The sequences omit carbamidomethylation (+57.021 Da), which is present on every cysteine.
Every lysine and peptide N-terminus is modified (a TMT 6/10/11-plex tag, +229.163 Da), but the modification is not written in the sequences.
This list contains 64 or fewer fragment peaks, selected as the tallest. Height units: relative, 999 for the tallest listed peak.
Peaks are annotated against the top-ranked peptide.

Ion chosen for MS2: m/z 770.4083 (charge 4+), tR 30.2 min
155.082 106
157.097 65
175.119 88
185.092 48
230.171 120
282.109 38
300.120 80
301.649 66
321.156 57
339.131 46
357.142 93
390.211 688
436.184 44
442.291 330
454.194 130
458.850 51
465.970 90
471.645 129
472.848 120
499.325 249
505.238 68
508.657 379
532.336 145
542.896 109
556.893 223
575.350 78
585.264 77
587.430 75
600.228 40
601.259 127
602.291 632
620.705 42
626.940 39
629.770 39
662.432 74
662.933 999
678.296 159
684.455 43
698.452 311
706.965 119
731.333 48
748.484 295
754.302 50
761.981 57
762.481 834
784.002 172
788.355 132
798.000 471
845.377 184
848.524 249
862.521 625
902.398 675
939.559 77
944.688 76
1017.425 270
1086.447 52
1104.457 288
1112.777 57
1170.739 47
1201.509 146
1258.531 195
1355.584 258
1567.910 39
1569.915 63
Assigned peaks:
| m/z | ion |
|---|---|
| 155.082 | int(PG) |
| 157.097 | int(PS-CO) |
| 175.119 | y1 |
| 185.092 | int(PS) |
| 230.171 | intact tag |
| 282.109 | int(PSD-H2O) |
| 300.120 | int(PSD) |
| 301.649 | y6 2+ |
| 357.142 | int(GPSD) |
| 390.211 | y4 |
| 442.291 | b6 3+ |
| 454.194 | int(PGPSD) |
| 465.970 | b7 3+ |
| 472.848 | b2 2+ |
| 505.238 | y5 |
| 508.657 | b8 3+ |
| 532.336 | b9 3+ |
| 556.893 | b4 2+ |
| 575.350 | b10 3+ |
| 585.264 | y6-NH3 |
| 587.430 | b1 |
| 601.259 | y13 2+ |
| 602.291 | y6 |
| 629.770 | y14 2+ |
| 662.933 | b6 2+ |
| 678.296 | y15 2+ |
| 698.452 | b7 2+ |
| 731.333 | y7 |
| 762.481 | b8 2+ |
| 788.355 | y8 |
| 798.000 | b9 2+ |
| 845.377 | y9 |
| 862.521 | b10 2+ |
| 902.398 | y10 |
| 939.559 | b12 2+ |
| 944.688 | b2 |
| 1017.425 | y11 |
| 1086.447 | y12-H2O |
| 1104.457 | y12 |
| 1112.777 | b4 |
| 1201.509 | y13 |
| 1258.531 | y14 |
| 1355.584 | y15 |
Assignment: KKPAPDAQAEPGPSDGGGEPDGSAR, 99%
Modifications: only the fixed ones; Formula: C122[13C]12H215N34[15N]3O45; Monoisotopic mass: 3077.5986 Da; Error: +1.8 ppm; Explained intensity: 83%; Bonds covered: 20 of 24; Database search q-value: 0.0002; Protein: LOW QUALITY PROTEIN: la-related protein 1 isoform X2 (Larp1, A0A8C2MEK4); Position in protein: 26-50; Species: Cricetulus griseus; Neutral mass: 3077.604 Da

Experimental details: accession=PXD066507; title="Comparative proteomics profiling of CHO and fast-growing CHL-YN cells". Sample species: Cricetulus griseus. Recorded for this sample: tmt channels: CHO-K1-IgG cells, CHL-YN-IgG cells, lung tissue (triplicates); fraction: 12. The proteins underwent trypsin digestion. Instrument used: Orbitrap Fusion Lumos. Fragmentation used: HCD.